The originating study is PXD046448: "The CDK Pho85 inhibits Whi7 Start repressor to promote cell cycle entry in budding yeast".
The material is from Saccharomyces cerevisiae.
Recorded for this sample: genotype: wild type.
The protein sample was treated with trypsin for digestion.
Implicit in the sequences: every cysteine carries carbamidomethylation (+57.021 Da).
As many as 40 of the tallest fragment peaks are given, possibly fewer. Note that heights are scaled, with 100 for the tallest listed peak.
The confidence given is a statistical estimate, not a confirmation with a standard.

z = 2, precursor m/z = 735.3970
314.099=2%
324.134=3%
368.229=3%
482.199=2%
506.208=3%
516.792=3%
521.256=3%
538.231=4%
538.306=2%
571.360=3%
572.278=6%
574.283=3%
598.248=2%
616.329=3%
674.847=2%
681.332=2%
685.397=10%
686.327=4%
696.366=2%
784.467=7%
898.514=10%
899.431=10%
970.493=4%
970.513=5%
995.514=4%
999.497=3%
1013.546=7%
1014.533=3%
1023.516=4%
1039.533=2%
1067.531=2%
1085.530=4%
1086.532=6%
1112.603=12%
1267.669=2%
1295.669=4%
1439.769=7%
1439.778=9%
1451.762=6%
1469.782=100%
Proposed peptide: SNRVDNVNVSPLR, secure, 99%
Intensity explained: 67%; Protein's organism: Saccharomyces cerevisiae
Assignments:
  368.229 y_3-NH3
  571.360 y_5
  572.278 b_5
  685.397 y_6
  686.327 b_6
  784.467 y_7
  898.514 y_8
  899.431 b_8
  1013.546 y_9
  1067.531 b_10-H2O
  1085.530 b_10
  1112.603 y_10
  1267.669 a_12
  1295.669 b_12
  1469.782 precursor